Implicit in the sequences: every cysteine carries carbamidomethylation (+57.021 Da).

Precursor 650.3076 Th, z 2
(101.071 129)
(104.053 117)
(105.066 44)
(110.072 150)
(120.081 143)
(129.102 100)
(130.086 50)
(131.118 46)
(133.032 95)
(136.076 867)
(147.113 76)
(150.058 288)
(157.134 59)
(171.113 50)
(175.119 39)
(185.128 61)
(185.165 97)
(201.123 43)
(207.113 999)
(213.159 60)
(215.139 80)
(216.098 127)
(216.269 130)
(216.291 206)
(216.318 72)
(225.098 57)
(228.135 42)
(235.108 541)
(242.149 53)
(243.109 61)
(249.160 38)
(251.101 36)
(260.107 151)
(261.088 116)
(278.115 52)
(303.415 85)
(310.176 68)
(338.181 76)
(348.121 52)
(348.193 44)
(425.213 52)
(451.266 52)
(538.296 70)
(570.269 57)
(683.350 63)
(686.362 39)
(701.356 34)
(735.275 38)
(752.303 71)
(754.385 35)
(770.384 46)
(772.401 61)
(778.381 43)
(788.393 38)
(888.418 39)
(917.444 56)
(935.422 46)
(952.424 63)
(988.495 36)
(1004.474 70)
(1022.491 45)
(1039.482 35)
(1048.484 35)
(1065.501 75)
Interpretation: AYLTVHSYSQM
Estimated probability: 99%
Modifications: none | Chemical formula: C58H86N14O18S | Protein's organism: Mus musculus | Precursor neutral mass: 1298.601 Da | Cleavage: one end was not made by the enzyme | Stretches of unproven order: A1-Y2, T4-V5, H6-S7, Y8-S9
Assigned peaks:
(101.071 129) "Imm-Q"
(104.053 117) "Imm-M"
(105.066 44) "unknown"
(110.072 150) "Imm-H"
(120.081 143) "unknown"
(129.102 100) "unknown"
(130.086 50) "unknown"
(131.118 46) "unknown"
(133.032 95) "unknown"
(136.076 867) "Imm-Y"
(147.113 76) "unknown"
(150.058 288) "y1+"
(157.134 59) "unknown"
(171.113 50) "unknown"
(175.119 39) "unknown"
(185.128 61) "unknown"
(185.165 97) "unknown"
(201.123 43) "TV internal"
(207.113 999) "a2+"
(213.159 60) "unknown"
(215.139 80) "LT internal"
(216.098 127) "SQ internal"
(216.269 130) "unknown"
(216.291 206) "unknown"
(216.318 72) "unknown"
(225.098 57) "HS internal"
(228.135 42) "unknown"
(235.108 541) "b2+"
(242.149 53) "unknown"
(243.109 61) "unknown"
(249.160 38) "unknown"
(251.101 36) "SY internal"
(260.107 151) "y2-H2O+"
(261.088 116) "y2-NH3+"
(278.115 52) "y2+"
(303.415 85) "unknown"
(310.176 68) "unknown"
(338.181 76) "TVH internal"
(348.121 52) "y3-NH3+"
(348.193 44) "b3+"
(425.213 52) "TVHS internal"
(451.266 52) "LTVH internal"
(538.296 70) "unknown"
(570.269 57) "unknown"
(683.350 63) "unknown"
(686.362 39) "unknown"
(701.356 34) "unknown"
(735.275 38) "y6-NH3+"
(752.303 71) "y6+"
(754.385 35) "b7-H2O+"
(770.384 46) "unknown"
(772.401 61) "b7+"
(778.381 43) "unknown"
(788.393 38) "unknown"
(888.418 39) "unknown"
(917.444 56) "b8-H2O+"
(935.422 46) "unknown"
(952.424 63) "y8+"
(988.495 36) "unknown"
(1004.474 70) "b9-H2O+"
(1022.491 45) "b9+"
(1039.482 35) "unknown"
(1048.484 35) "y9-NH3+"
(1065.501 75) "y9+"

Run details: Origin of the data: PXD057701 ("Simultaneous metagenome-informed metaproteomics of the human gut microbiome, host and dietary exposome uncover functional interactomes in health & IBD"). Organisms in this study: Homo sapiens and Mus musculus. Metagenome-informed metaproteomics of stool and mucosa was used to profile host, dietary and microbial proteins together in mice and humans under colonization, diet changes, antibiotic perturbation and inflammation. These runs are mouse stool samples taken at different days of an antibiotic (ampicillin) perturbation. Stool lysed in 5% SDS, S-trap tryptic digestion, Oasis HLB cleanup; nanoUPLC HSS T3 C18, 155 min gradient; Q Exactive HF-X data-dependent Top10 label-free acquisition. Protease for the digest: trypsin. The spectra were recorded with HCD fragmentation.